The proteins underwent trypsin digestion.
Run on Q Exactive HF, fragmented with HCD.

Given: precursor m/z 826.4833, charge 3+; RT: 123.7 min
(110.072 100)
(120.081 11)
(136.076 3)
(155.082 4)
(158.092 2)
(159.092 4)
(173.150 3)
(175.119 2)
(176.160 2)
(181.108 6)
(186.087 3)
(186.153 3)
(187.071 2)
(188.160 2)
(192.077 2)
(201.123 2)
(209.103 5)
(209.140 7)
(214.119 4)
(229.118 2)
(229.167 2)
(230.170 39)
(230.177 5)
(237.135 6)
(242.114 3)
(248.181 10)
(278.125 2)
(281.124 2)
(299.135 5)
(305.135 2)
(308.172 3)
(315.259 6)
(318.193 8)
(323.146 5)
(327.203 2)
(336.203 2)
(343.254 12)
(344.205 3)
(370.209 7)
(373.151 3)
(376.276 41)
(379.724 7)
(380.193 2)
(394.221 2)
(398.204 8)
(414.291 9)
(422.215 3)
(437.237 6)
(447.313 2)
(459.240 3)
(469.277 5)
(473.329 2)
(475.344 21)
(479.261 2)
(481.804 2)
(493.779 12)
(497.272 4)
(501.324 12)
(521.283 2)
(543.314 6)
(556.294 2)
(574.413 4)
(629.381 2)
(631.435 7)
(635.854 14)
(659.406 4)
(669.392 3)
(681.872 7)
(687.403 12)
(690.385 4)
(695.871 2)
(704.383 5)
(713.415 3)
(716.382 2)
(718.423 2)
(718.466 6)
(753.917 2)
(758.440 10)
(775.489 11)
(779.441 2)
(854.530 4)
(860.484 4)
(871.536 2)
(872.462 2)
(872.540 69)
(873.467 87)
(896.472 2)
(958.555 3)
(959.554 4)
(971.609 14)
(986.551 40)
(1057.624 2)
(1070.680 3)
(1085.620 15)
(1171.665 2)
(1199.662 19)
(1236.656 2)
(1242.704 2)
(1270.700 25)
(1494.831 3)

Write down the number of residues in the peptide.
Length: 20 residues.

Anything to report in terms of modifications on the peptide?
Yes, namely a TMT 6/10/11-plex tag on the N-terminus and a TMT 6/10/11-plex tag on K20.

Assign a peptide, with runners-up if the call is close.
(tmt)-IASWADLVNAHVVPGSGVVK(tmt) 0.99

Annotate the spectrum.
110.07 -> immonium H; 155.08 -> internal PG; 158.09 -> internal NA-CO; 159.09 -> immonium W; 181.11 -> internal AH-CO; 186.09 -> internal NA; 187.07 -> internal AD; 201.12 -> internal DL-CO; 209.10 -> internal AH; 209.14 -> internal HV-CO; 214.12 -> internal VN; 229.12 -> internal DL; 230.17 -> intact tag; 237.14 -> internal HV; 242.11 -> internal PGS; 299.14 -> internal PGSG; 308.17 -> internal AHV; 315.26 -> a1; 323.15 -> internal NAH; 327.20 -> internal LVN; 336.20 -> internal HVV; 343.25 -> b1; 373.15 -> internal WAD; 376.28 -> y1; 398.20 -> internal PGSGV; 414.29 -> b2; 422.22 -> internal VNAH; 473.33 -> a3; 475.34 -> y2; 497.27 -> internal PGSGVV; 501.32 -> b3; 574.41 -> y3; 631.44 -> y4; 659.41 -> a4; 669.39 -> b4-H2O; 687.40 -> b4; 695.87 -> b11-NH3++; 704.38 -> b11++; 718.47 -> y5; 753.92 -> b12++; 758.44 -> b5; 775.49 -> y6; 854.53 -> y7-H2O; 872.54 -> y7; 873.47 -> b6; 958.56 -> a7; 959.55 -> a7 isotope; 971.61 -> y8; 986.55 -> b7; 1057.62 -> a8; 1070.68 -> y9; 1085.62 -> b8; 1171.67 -> a9; 1199.66 -> b9; 1242.70 -> a10; 1270.70 -> b10

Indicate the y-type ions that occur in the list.
y1, y2, y3, y4, y5, y6, y7, y8 and y9.